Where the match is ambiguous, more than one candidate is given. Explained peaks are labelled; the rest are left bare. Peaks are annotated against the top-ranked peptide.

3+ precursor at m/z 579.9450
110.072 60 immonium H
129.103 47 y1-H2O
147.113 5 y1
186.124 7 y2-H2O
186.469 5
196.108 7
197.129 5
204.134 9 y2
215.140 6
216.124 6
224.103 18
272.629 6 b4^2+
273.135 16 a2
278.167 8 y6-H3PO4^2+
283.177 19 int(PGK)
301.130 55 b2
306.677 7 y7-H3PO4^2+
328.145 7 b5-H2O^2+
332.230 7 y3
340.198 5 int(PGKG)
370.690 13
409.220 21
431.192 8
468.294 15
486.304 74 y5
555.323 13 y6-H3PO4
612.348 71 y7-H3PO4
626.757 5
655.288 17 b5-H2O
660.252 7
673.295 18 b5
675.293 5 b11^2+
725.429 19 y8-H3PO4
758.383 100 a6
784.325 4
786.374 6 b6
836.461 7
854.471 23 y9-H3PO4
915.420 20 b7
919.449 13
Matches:
  HYKDEIELGS(ph)PGKGK (confidence 0.99)
Modified residues: phosphorylation on S10; Chemical formula: C73H117N20O27P; Mass error: -0.2 ppm; Protein: BTB domain-containing protein (A0A913XE87); Taxon: Exaiptasia diaphana; Stretches of unproven order: H1-Y2, K3-D4, L8-S10

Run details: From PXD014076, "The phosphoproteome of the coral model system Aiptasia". Material from Exaiptasia diaphana was analysed. Sample conditions: material: whole anemones; extract: TiO2 phosphopeptide enrichment after high pH fractionation. Protein digestion was performed with trypsin. Note that fragments of known charge are reported as if singly charged.